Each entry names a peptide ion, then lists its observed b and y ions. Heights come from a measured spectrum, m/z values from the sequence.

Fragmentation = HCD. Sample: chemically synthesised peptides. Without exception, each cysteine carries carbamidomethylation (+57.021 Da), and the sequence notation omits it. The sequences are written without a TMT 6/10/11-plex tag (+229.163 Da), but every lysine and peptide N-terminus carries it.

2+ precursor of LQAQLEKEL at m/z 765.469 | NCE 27
343.254: 6099 (b1) / 471.313: 3201 (b2) / 542.350: 2400 (b3) / 594.345: 500 (y8²⁺) / 618.402: 3701 (y3) /
635.400: 4800 (b7²⁺) / 670.409: 1899 (b4) / 699.922: 10000 (b8²⁺) / 747.445: 2800 (y4) / 783.493: 1801 (b5) /
860.529: 1400 (y5) / 912.535: 2900 (b6) / 988.588: 1500 (y6) / 1059.625: 2600 (y7) / 1187.683: 3401 (y8)

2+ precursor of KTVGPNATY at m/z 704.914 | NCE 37
182.081: 700 (y1) / 283.129: 700 (y2) / 422.786: 2900 (b4²⁺) / 471.313: 500 (b5²⁺) / 528.334: 10000 (b6²⁺) /
563.853: 3701 (b7²⁺) / 565.262: 200 (y5) / 587.428: 1500 (b1) / 614.377: 1500 (b8²⁺) / 622.283: 200 (y6) /
688.476: 1500 (b2) / 787.544: 1200 (b3) / 844.566: 1700 (b4) / 1055.661: 1100 (b6) / 1126.698: 400 (b7)

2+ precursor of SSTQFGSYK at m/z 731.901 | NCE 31
317.202: 5898 (b1) / 376.276: 5400 (y1) / 404.234: 3501 (b2) / 505.282: 3401 (b3) / 539.339: 4500 (y2) /
626.371: 1500 (y3) / 633.341: 8198 (b4) / 683.393: 9600 (y4) / 780.409: 6001 (b5) / 830.461: 10000 (y5) /
837.430: 2600 (b6) / 924.462: 3999 (b7) / 958.520: 5098 (y6) / 1059.567: 4700 (y7) / 1087.526: 4299 (b8) /
1146.599: 5298 (y8)

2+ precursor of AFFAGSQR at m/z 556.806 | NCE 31
175.119: 10000 (y1) / 301.207: 8198 (b1) / 303.178: 700 (y2) / 390.210: 600 (y3) / 447.231: 1500 (y4) /
448.276: 5298 (b2) / 518.268: 3000 (y5) / 595.344: 6602 (b3) / 665.337: 4800 (y6) / 666.381: 7300 (b4) /
723.403: 8301 (b5) / 810.435: 7300 (b6) / 812.405: 9502 (y7) / 938.493: 4800 (b7)